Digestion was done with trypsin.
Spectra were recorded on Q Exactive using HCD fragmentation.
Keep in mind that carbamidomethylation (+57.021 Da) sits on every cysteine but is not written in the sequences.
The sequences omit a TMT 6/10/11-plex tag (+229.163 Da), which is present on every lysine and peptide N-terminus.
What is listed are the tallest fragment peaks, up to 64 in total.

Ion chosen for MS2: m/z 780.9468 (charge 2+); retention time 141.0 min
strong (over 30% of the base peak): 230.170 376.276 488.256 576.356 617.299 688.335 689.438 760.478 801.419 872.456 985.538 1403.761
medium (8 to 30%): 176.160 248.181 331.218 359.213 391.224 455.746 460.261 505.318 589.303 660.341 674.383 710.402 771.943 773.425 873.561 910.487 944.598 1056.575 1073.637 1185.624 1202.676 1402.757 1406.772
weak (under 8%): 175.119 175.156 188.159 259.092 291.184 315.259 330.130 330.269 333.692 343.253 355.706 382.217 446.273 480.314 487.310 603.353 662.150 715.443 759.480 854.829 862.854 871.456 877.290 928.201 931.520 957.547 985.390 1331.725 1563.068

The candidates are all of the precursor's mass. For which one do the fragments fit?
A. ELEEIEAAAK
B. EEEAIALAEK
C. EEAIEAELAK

B
b and y ion matches: 4 for A, 18 for B and 10 for C.

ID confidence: secure
Fragment assignments: 230.17 cleaved tag; 259.09 EE internal; 330.13 EEA internal; 331.22 a1; 359.21 b1; 376.28 y1; 460.26 a2; 487.31 y2-18; 488.26 b2; 505.32 y2; 576.36 y3; 589.30 a3; 617.30 b3; 660.34 a4; 688.34 b4; 689.44 y4; 760.48 y5; 771.94 precursor-18^2+; 773.43 a5; 801.42 b5; 872.46 b6; 873.56 y6; 944.60 y7; 957.55 a7; 985.54 b7; 1056.58 b8; 1073.64 y8; 1185.62 b9; 1202.68 y9